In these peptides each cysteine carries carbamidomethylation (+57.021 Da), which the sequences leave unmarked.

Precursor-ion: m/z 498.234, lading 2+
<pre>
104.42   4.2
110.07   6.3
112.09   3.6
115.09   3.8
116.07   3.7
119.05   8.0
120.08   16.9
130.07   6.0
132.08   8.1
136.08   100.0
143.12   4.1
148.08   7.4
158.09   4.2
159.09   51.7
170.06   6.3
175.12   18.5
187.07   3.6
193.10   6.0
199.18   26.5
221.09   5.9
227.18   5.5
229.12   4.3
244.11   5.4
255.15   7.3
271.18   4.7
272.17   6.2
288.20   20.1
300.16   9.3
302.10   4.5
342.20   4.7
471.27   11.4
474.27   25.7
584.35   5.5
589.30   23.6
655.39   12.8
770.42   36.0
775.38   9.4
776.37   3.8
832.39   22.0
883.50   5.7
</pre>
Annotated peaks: Imm-R-17 (112.09), Imm-Y (136.08), y1-17 (158.09), Imm-W (159.09), y1 (175.12), internal-GE (187.07), a2 (193.10), b2 (221.09), internal-GW (244.11), y2-17 (271.18), y2 (288.20), internal-GEL (300.16), internal-DGE (302.10), y4 (474.27), y5 (589.30), y6 (775.38), y7 (832.39)
Suggested sequence: YGWDGELR, 99%
Modified residues: none; Elemental formula: C45H62N12O14; Matched intensity: 61%; Bond coverage: 6 of 7; Protein's organism: Bordetella bronchiseptica; Neutral mass: 994.453 Da; Order not fixed by the main ion series: G5-E6

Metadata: Taxonomy: Bordetella bronchiseptica. Recorded for this sample: material: cells; medium: Stainer-Scholte medium. Protease for the digest: trypsin. The instrument in this experiment was Q Exactive.